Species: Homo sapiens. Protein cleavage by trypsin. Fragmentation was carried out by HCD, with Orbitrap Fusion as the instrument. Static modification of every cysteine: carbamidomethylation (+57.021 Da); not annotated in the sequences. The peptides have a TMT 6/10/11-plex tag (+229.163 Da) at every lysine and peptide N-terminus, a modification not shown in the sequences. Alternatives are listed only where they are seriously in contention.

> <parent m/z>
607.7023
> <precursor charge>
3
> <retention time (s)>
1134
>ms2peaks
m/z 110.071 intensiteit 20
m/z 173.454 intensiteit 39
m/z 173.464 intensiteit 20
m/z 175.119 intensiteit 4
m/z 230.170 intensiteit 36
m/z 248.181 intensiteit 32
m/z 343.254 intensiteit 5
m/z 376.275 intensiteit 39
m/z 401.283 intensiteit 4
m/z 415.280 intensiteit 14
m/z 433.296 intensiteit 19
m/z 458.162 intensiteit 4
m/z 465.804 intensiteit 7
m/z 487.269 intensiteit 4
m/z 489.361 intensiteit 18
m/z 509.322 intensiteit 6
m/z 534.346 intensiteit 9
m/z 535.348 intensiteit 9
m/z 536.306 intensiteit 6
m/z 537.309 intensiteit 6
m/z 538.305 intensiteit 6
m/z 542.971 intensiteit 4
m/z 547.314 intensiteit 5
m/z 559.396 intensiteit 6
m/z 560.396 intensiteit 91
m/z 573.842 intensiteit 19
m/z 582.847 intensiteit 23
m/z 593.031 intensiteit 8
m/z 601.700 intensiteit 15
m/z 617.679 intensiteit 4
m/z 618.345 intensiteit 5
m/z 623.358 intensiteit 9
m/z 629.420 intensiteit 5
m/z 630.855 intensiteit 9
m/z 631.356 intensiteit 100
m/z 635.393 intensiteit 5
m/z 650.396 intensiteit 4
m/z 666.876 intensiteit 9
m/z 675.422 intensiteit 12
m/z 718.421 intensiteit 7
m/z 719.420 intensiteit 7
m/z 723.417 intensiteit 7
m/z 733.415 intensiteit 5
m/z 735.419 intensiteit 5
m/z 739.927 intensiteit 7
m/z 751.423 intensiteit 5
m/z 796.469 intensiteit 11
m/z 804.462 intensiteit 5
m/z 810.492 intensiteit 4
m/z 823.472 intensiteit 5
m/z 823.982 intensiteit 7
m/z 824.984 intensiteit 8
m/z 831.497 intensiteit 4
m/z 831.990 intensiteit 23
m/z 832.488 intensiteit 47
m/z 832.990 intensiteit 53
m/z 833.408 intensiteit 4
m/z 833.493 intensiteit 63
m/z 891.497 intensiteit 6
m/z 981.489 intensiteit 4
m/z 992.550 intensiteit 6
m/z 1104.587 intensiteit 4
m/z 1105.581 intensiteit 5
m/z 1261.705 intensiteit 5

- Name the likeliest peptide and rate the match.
  1. LKETSEN[+0.9840]ALK (0.99)

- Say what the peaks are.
  tag ion = 230.170; b_1 = 343.254; y_1 = 376.275; b_3 2+ = 415.280; b_4 2+ = 465.804; y_2 = 489.361; b_5 2+ = 509.322; y_3 = 560.396; b_6 2+ = 573.842; prec-H2O 3+ = 601.700; b_7 2+ = 631.356; b_8 2+ = 666.876; y_4 = 675.422; b_9 2+ = 723.417; y_9 2+ = 739.927; y_5 = 804.462; y_6 = 891.497; y_7 = 992.550; b_7 = 1261.705

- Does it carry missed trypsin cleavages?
  Missed cleavage count: 1; located after K2.